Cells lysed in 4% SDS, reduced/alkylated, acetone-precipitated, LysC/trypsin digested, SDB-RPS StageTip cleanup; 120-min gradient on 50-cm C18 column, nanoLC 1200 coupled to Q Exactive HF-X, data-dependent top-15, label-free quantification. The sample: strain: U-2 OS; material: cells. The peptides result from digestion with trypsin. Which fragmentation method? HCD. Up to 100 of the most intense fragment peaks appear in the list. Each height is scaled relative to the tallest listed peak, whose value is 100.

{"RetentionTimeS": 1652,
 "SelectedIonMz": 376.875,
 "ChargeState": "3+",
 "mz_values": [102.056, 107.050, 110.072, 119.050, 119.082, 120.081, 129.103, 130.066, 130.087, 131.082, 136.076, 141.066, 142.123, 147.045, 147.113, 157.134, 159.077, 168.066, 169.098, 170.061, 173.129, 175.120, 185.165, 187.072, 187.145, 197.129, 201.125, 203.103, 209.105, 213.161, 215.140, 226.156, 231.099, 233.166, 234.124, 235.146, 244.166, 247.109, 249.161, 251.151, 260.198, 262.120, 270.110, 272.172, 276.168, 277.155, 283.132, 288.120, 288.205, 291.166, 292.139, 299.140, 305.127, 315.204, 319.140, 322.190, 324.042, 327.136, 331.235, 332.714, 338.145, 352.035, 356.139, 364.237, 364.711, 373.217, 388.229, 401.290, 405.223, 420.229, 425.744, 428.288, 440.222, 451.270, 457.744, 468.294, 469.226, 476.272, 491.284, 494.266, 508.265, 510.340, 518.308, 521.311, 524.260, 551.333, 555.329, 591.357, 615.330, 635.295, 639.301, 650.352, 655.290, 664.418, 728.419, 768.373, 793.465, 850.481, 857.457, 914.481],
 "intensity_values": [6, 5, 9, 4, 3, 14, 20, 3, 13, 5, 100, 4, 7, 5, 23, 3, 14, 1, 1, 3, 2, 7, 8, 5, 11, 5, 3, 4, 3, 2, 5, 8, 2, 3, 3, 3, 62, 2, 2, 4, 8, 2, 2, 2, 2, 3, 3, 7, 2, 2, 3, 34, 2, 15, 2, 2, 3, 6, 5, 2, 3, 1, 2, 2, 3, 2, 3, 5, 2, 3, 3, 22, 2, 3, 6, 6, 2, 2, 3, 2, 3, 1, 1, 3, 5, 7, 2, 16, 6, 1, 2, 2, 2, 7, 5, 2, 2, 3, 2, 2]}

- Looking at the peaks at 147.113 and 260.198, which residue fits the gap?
  The observed gap, 113.085, agrees with the residue mass of leucine or isoleucine (L/I), 113.084.

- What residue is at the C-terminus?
  K (lysine).

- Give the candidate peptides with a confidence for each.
  ITGEIM[+15.9949]HALK (high, 99%)

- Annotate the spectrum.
  y1 at 147.11 | y2 at 260.20 | y3 at 331.24 | y4 at 468.29 | y5 at 615.33 | y6 at 728.42 | y6(2+) at 364.71 | y7 at 857.46 | y8 at 914.48 | y8(2+) at 457.74 | y9(2+) at 508.27 | b2 at 215.14 | y1-H2O at 129.10 | y1-NH3 at 130.09 | y4-NH3 at 451.27 | y5-CH4SO at 551.33 | y6-CH4SO at 664.42 | y6-CH4SO(2+) at 332.71 | y7-CH4SO at 793.47 | y7-H2O(2+) at 420.23 | y8-CH4SO at 850.48 | y8-CH4SO(2+) at 425.74 | b2-H2O at 197.13 | a2 at 187.15 | a3 at 244.17 | internal-TGE-H2O at 270.11 | internal-TGE at 288.12 | internal-HAL at 322.19 | internal-M[+15.9949]HA at 356.14 | internal-IM[+15.9949]HA at 469.23 | E immonium at 102.06 | H immonium at 110.07

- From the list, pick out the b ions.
  b2.

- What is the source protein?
  PDZ and LIM domain protein 7 (PDLIM7, Q9NR12), residues 348 to 357.

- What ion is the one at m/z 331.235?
  The identity of the m/z 331.235 peak is y3: the last 3 residues (ALK), charge 1+.